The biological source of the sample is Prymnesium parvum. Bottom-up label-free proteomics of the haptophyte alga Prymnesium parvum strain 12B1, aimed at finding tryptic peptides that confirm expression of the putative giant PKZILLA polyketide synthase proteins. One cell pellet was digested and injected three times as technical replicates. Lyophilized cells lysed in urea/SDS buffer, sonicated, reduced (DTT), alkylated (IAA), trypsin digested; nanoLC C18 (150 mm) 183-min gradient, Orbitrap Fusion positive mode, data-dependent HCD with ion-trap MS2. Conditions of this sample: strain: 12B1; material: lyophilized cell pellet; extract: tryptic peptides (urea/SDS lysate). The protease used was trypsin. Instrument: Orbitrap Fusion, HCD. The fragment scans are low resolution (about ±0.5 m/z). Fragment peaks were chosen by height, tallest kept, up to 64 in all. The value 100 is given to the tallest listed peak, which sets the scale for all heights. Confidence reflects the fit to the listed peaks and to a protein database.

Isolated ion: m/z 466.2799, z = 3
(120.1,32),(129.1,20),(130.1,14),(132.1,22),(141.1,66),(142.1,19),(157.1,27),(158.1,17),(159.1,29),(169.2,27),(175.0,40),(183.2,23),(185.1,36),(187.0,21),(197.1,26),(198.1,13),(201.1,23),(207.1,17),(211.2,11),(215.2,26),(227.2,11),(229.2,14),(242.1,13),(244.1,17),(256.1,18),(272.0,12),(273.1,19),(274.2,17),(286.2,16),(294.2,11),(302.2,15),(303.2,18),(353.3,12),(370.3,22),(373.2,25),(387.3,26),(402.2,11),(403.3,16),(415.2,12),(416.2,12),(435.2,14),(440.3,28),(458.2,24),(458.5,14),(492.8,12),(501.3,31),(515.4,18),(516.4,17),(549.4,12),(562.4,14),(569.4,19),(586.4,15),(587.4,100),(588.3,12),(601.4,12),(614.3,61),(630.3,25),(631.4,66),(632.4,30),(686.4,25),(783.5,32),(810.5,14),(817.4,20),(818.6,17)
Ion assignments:
175.0 → y1 +R
274.2 → y2 +V
387.3 → y3 +I
458.2 → y4 +A
587.4 → y5 +E
686.4 → y6 +V
783.5 → y7 +P
242.1 → b2 +KL
370.3 → b3 +Q
501.3 → b4 +M
614.3 → b5 +L
810.5 → b7 +PV
562.4 → b10²⁺ +EAI
157.1 → y1-H2O
256.1 → y2-H2O
586.4 → a5
569.4 → y5-H2O or y10-H2O²⁺
588.3 → y5+i
Top candidate: KLQMLPVEAIVR
Chance of being right: 99%
Modifications: none | Calculated mass: 1395.8272 Da | Error: -6.7 ppm | Matched intensity: 35% | Cleavages seen: 10 of 11 | Observed mass: 1395.818 Da | Stretches of unproven order: K1-L2